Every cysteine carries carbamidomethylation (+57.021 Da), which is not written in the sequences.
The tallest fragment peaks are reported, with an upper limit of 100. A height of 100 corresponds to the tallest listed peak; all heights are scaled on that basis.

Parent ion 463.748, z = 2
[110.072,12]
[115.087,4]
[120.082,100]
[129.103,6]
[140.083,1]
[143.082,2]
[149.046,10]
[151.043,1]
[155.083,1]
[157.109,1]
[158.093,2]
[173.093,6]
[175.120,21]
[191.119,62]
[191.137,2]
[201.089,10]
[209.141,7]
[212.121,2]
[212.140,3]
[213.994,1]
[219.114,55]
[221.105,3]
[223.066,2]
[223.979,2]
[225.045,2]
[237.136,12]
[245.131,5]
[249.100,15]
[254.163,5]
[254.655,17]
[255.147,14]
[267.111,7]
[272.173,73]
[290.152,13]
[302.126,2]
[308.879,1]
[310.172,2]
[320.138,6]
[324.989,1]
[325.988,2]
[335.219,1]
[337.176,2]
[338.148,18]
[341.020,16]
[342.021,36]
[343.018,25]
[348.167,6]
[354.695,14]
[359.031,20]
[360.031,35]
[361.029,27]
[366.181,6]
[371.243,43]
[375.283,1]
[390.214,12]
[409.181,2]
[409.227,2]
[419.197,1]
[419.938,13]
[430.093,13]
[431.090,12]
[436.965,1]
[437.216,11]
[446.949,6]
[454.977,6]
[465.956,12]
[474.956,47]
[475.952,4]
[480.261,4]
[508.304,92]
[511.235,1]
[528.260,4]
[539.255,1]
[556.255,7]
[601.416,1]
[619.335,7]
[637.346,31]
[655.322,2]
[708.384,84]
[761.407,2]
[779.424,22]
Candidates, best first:
#1 FAAEHVPR - 99%
Chemical formula: C42H63N13O11; Intensity explained: 70%; From protein: Ectonucleoside triphosphate diphosphohydrolase 4 (ENTPD4, Q9Y227); Protein positions: 159-166; Stretches of unproven order: none
Peak assignments: 175.120 y1, 272.173 y2, 371.243 y3, 508.304 y4, 254.655 y4^2+, 637.346 y5, 708.384 y6, 354.695 y6^2+, 779.424 y7, 390.214 y7^2+, 219.114 b2, 290.152 b3, 419.197 b4, 556.255 b5, 655.322 b6, 157.109 y1-H2O, 158.093 y1-NH3, 254.163 y2-H2O, 255.147 y2-NH3, 619.335 y5-H2O, 310.172 y5-H2O^2+, 761.407 y7-H2O, 191.119 a2, 528.260 a5, 115.087 AA-CO internal, 143.082 AA internal, 173.093 AE-CO internal, 201.089 AE internal, 209.141 HV-CO internal, 237.136 HV internal, 249.100 EH-H2O internal, 267.111 EH internal, 320.138 AEH-H2O internal, 338.148 AEH internal, 348.167 EHV-H2O internal, 366.181 EHV internal, 437.216 AEHV internal, 110.072 imm. H, 120.082 imm. F

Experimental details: Source species: Homo sapiens. The spectra were recorded with HCD fragmentation.